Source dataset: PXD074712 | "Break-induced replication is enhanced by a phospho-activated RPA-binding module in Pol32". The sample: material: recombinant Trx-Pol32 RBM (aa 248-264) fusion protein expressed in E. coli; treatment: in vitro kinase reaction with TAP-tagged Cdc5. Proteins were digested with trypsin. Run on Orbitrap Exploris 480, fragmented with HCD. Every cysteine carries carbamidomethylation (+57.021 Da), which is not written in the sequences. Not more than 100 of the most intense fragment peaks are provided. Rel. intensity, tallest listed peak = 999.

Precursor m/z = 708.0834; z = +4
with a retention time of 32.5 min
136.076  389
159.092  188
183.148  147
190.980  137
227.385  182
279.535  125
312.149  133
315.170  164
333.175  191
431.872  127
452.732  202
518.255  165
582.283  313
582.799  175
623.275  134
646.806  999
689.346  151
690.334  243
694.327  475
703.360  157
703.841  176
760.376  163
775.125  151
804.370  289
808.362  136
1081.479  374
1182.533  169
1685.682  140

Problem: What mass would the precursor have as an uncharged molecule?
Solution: 2828.304 Da. Working: subtract the proton mass 1.00728 from the m/z, then multiply by 4.

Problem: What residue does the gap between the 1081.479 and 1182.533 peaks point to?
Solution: They sit 101.054 apart, and that matches threonine (T) (residue mass 101.048).

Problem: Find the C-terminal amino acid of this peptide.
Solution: K, lysine.

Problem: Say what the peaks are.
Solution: y3 +EGK 333.175, y6 +DEI 690.334, y7 +N 804.370, y10 +GGY 1081.479, y11 +T 1182.533, b5²⁺ 312.149, b6 +A 694.327, b8²⁺ +PL 452.732, b9²⁺ +M 518.255, b10²⁺ +Q 582.283, b11²⁺ +E 646.806, b12²⁺ +I 703.360, b13²⁺ +N 760.376, y3-H2O 315.170, imm. Y 136.076

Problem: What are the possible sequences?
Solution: VDRDHAPLMQEINQTGGYNDEIEGK [99%]

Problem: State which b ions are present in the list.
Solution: b5, b6, b8, b9, b10, b11, b12 and b13.